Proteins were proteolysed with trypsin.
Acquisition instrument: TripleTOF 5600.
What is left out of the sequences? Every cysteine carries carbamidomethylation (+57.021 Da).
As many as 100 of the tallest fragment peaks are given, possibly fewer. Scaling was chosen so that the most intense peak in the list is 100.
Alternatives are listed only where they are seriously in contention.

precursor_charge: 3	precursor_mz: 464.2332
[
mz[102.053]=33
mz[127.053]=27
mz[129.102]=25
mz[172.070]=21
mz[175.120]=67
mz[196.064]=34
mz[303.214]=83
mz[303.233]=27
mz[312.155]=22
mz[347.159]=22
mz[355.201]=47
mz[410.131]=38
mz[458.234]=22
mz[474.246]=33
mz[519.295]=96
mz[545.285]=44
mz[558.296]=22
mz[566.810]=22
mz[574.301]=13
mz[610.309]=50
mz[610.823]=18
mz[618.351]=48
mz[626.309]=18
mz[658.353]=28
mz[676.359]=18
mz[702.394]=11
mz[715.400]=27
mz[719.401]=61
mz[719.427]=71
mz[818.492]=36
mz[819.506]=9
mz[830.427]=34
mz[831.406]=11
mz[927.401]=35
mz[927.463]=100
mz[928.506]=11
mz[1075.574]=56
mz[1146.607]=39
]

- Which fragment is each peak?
  y1 = 175.120, y2 = 303.214, y4 = 519.295, y5 = 618.351, y6 = 719.401, y7 = 818.492, y9 = 1075.574, y10^2 = 566.810, y11^2 = 610.309, b2 = 172.070, y6-NH3 = 702.394, y8-H2O = 928.506, y10-NH3^2 = 558.296, y12-H2O^2 = 658.353, parent-H2O^3 = 458.234, immonium E = 102.053, y7 M+1 = 819.506

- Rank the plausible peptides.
  GNSGEQVTVTDKR
Confidence: 0.99
Competing matches: none in contention